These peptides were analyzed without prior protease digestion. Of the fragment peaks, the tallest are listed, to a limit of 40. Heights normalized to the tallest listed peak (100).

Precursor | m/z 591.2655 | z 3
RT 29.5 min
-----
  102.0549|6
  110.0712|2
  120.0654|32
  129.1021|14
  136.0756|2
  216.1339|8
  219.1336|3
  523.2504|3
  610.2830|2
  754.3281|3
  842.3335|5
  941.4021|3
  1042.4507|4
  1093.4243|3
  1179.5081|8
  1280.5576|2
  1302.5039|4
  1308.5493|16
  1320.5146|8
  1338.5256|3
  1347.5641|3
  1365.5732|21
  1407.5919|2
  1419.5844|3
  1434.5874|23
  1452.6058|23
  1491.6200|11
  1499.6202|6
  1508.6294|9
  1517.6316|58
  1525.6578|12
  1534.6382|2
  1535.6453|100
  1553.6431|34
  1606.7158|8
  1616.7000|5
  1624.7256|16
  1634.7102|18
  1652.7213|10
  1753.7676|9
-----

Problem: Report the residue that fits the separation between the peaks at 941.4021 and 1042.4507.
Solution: The spacing of 101.0486 matches threonine (T), whose residue mass is 101.0477.

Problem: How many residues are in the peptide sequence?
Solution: Peptide length = 17 residues.

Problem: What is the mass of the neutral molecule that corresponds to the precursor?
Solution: 1770.775 Da. Working: subtract the proton mass 1.00728 from the m/z, then multiply by 3.

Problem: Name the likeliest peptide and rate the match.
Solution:
* SKGSYSCEVTHEGSTVT [very strong, 99%]

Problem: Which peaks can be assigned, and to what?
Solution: 102.0549 y1-H2O, 110.0712 Imm-H, 120.0654 y1, 136.0756 Imm-Y, 216.1339 b2, 219.1336 y2, 523.2504 b5, 610.2830 b6, 842.3335 b8, 941.4021 b9, 1042.4507 b10, 1179.5081 b11, 1280.5576 a12, 1308.5493 b12, 1347.5641 b13-H2O, 1365.5732 b13, 1434.5874 b14-H2O, 1452.6058 b14, 1499.6202 y14, 1525.6578 a15, 1535.6453 b15-H2O, 1553.6431 b15, 1624.7256 a16, 1634.7102 b16-H2O, 1652.7213 b16

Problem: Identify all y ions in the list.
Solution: y1, y2 and y14.